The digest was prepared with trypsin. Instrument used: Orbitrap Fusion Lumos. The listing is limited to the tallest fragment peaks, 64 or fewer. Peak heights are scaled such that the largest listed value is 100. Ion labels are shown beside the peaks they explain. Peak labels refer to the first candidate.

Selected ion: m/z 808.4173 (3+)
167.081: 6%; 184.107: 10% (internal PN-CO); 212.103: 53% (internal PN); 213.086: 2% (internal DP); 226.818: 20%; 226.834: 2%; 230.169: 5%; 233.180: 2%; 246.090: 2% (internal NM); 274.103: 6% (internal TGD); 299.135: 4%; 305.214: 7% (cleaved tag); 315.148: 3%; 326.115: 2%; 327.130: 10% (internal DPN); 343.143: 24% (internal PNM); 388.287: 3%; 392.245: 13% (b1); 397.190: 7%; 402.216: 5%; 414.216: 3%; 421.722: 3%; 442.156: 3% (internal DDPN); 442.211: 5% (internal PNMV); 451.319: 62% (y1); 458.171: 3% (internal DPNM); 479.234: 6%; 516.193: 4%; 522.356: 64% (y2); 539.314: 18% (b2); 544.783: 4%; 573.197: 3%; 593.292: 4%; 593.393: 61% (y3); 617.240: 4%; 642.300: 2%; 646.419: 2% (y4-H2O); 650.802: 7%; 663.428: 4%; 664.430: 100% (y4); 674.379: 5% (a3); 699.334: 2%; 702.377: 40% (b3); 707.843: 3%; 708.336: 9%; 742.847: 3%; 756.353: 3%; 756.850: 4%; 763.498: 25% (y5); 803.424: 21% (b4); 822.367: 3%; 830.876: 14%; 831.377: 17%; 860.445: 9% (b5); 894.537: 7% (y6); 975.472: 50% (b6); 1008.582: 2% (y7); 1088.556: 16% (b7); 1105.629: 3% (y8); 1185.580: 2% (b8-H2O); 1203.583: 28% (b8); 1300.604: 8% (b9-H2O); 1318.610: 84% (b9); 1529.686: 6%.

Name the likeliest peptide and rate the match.
[+304.2071]-SFYTGDLDDPNMVAAAK[+304.2071]
Certainty: 99%

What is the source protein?
Uncharacterized protein (Bd3000, Q6MIZ4), residues 228 to 244.